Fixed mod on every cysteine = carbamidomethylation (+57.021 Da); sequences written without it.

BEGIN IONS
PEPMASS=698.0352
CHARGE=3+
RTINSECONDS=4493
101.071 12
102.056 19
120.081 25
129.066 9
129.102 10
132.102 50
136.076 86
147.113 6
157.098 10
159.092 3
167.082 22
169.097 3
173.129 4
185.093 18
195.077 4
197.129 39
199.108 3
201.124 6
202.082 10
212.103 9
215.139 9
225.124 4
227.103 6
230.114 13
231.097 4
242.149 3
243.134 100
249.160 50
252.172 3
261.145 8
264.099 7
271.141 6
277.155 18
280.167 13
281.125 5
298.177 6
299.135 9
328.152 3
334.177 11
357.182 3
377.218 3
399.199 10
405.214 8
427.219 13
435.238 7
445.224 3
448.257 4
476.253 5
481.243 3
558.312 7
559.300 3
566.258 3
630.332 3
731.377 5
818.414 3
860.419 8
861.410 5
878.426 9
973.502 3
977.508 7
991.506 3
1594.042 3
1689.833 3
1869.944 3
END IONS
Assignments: 132.10 is y(1) +L; 261.15 is y(2) +E; 558.31 is y(5) +PSI; 277.16 is b(2) +YL; 334.18 is b(3) +G; 405.21 is b(4) +A; 476.25 is b(5) +A; 878.43 is b(9); 991.51 is b(10) +I; 243.13 is y(2)-H2O; 731.38 is b(8)-H2O; 860.42 is b(9)-H2O; 973.50 is b(10)-H2O; 249.16 is a(2); 377.22 is a(4); 448.26 is a(5); 129.07 is int GA; 157.10 is int PS-CO; 167.08 is int PS-H2O; 173.13 is int SI-CO; 185.09 is int PS; 197.13 is int LT-H2O; 201.12 is int SI; 202.08 is int SN; 212.10 is int NP; 215.14 is int LT; 230.11 is int TQ; 231.10 is int TE; 242.15 is int LGA; 271.14 is int GAAA; 280.17 is int PSI-H2O; 281.13 is int SNP-H2O; 298.18 is int PSI; 299.14 is int SNP; 427.22 is int PSIE; 101.07 is immonium Q; 102.06 is immonium E; 136.08 is immonium Y
Peptide call: YLGAAATTEILTQSNPSIEL (prob. 90%)
Mods: none
Chemical formula: C92H150N22O33
Precursor error: +4.9 ppm
Matched intensity: 82%
Bonds covered: 9 of 19
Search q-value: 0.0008

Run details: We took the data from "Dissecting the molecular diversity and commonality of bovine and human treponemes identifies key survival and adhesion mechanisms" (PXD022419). Sample conditions: material: cell pellet. Digestion enzyme: trypsin. For these measurements the instrument was Q Exactive.